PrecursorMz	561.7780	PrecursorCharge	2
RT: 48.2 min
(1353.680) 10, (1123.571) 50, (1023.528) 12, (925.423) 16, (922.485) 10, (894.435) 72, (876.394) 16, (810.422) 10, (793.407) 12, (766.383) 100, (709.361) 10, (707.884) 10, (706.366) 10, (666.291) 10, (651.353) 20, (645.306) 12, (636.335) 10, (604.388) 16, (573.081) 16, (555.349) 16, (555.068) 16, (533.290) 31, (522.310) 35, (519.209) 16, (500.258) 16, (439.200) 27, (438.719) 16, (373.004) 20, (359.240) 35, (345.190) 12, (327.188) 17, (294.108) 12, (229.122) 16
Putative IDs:
* VEQDEYALR | near certain, 99%
Modifications: none | Calculated mass: 1121.5353 Da | Precursor mass error: +5.5 ppm | Explained intensity: 42% | Cleavages seen: 5 of 8 | Observed mass: 1121.541 Da
Fragment ions:
(1353.680) 10 "?", (1123.571) 50 "?", (1023.528) 12 "?", (925.423) 16 "?", (922.485) 10 "?", (894.435) 72 "y7", (876.394) 16 "?", (810.422) 10 "?", (793.407) 12 "?", (766.383) 100 "y6", (709.361) 10 "?", (707.884) 10 "?", (706.366) 10 "?", (666.291) 10 "?", (651.353) 20 "y5", (645.306) 12 "?", (636.335) 10 "?", (604.388) 16 "?", (573.081) 16 "?", (555.349) 16 "?", (555.068) 16 "?", (533.290) 31 "?", (522.310) 35 "y4", (519.209) 16 "?", (500.258) 16 "?", (439.200) 27 "?", (438.719) 16 "y7-H2O++", (373.004) 20 "?", (359.240) 35 "y3", (345.190) 12 "?", (327.188) 17 "?", (294.108) 12 "?", (229.122) 16 "b2"

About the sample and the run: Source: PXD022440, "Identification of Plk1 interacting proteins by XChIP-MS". The sample derives from Xenopus laevis. Recorded for this sample: material: chromatin immunoprecipitate from sperm nuclei replicated in egg extract; extract: formaldehyde cross-linked chromatin immunoprecipitation, in-gel tryptic digest. Peptides were generated by digestion with trypsin. The spectra were recorded on TripleTOF 4600.